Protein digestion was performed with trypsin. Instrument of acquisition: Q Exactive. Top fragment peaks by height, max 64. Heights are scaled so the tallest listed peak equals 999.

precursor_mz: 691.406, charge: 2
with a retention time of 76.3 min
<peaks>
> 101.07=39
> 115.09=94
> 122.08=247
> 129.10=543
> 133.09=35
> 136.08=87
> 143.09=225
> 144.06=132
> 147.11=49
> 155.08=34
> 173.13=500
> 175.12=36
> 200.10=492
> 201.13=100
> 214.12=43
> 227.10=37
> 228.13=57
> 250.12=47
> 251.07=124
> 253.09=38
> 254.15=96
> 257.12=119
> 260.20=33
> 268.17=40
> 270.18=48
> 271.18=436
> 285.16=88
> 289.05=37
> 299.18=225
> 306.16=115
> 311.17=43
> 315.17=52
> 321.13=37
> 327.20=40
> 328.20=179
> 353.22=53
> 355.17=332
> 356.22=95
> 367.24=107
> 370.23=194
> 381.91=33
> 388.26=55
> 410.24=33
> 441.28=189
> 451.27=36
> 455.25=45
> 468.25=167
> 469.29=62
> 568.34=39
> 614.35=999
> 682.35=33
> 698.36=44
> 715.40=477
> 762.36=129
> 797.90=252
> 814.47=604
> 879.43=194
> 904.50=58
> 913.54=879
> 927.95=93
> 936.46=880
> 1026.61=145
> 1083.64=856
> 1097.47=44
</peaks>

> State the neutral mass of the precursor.
Result 1380.797 Da; calc: (m/z − 1.00728) × 2.

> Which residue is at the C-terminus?
Lysine, written K.

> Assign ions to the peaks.
y1 = 147.11, y2 = 260.20, y3 = 388.26, y5 = 614.35, y6 = 715.40, y7 = 814.47, y8 = 913.54, y9 = 1026.61, y10 = 1083.64, b3 = 200.10, b7 = 568.34, y1-H2O = 129.10, y6-NH3 = 698.36, b6-H2O = 451.27, a2 = 115.09, internal GVG = 214.12, internal PE = 227.10, internal AGV = 228.13, internal VGI = 270.18, internal AGVG = 285.16, internal GVGI = 327.20, imm. Q = 101.07

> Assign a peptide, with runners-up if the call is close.
AAGVGIVVTPEQIK
Confidence: 99%